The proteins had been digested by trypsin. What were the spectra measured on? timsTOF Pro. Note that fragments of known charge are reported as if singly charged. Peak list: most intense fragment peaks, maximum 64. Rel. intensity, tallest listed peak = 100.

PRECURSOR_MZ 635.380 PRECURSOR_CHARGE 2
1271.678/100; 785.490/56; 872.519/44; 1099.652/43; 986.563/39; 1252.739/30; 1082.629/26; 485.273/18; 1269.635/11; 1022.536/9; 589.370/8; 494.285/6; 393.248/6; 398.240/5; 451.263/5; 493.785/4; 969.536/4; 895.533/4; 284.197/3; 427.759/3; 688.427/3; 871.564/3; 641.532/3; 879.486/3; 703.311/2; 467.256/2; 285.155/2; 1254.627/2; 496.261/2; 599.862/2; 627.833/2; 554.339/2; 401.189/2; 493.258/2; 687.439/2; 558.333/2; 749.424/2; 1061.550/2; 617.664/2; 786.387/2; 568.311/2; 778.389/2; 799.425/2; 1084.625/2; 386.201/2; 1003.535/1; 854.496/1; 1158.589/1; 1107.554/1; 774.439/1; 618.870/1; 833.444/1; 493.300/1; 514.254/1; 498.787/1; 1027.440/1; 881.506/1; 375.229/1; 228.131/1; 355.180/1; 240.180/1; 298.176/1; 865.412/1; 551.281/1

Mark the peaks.
b3 at 284.197; y6^2+ at 393.248; b4 at 398.240; y7-18^2+ at 427.759; b5-18 at 467.256; b5 at 485.273; y8^2+ at 493.785; b9^2+ at 498.787; y4 at 589.370; y10^2+ at 599.862; y5 at 688.427; y6 at 785.490; y7 at 872.519; b8 at 895.533; y8-17 at 969.536; y8 at 986.563; y9-17 at 1082.629; y9 at 1099.652

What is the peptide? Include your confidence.
AVLNSPVK(+86.04)TVR
Probability correct: 90%

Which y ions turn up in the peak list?
y4, y5, y6, y7, y8, y9 and y10.

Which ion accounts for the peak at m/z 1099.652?
That's y9 at m/z 1099.652, in other words the last 9 residues (LNSPVKTVR), charge 1+.

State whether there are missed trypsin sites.
No site was missed.

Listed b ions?
b3, b4, b5, b8 and b9.